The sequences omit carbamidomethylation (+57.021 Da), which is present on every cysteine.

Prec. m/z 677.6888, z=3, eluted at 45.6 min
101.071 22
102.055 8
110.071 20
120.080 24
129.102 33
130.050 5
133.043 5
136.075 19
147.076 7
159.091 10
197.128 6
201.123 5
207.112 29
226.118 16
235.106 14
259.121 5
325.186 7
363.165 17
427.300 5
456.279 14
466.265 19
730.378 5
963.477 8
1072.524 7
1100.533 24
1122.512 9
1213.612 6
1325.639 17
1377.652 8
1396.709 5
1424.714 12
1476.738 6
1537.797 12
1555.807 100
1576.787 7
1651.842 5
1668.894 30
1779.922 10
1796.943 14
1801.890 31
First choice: SFQLPAERFPQHHPQVI
Confidence: probable
Mods: none
Chemical formula: C94H139N27O24
Precursor error: -2.0 ppm
Intensity explained: 56%
Bonds covered: 4 of 16
Taxon: Mus musculus
Observed mass: 2030.045 Da
Order not shown by the fragments: S1-F2, P5-H13, P14-I17
Ions assigned:
101.071 22 immonium Q
102.055 8 immonium E
110.071 20 immonium H
120.080 24 immonium F
129.102 33 ?
130.050 5 ?
133.043 5 ?
136.075 19 ?
147.076 7 ?
159.091 10 ?
197.128 6 ?
201.123 5 ?
207.112 29 a2
226.118 16 int PQ
235.106 14 b2
259.121 5 ?
325.186 7 int PQV
363.165 17 b3
427.300 5 ?
456.279 14 y4
466.265 19 ?
730.378 5 ?
963.477 8 ?
1072.524 7 ?
1100.533 24 ?
1122.512 9 ?
1213.612 6 ?
1325.639 17 ?
1377.652 8 ?
1396.709 5 ?
1424.714 12 ?
1476.738 6 ?
1537.797 12 y13-H2O
1555.807 100 y13
1576.787 7 ?
1651.842 5 ?
1668.894 30 y14
1779.922 10 y15-NH3
1796.943 14 y15
1801.890 31 ?

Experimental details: Sample from Mus musculus. Sample details: extract: 80% acetonitrile supernatant, HLB solid phase extraction, reduced and alkylated peptides. No protease was used to prepare these peptides. Data were collected on Q Exactive.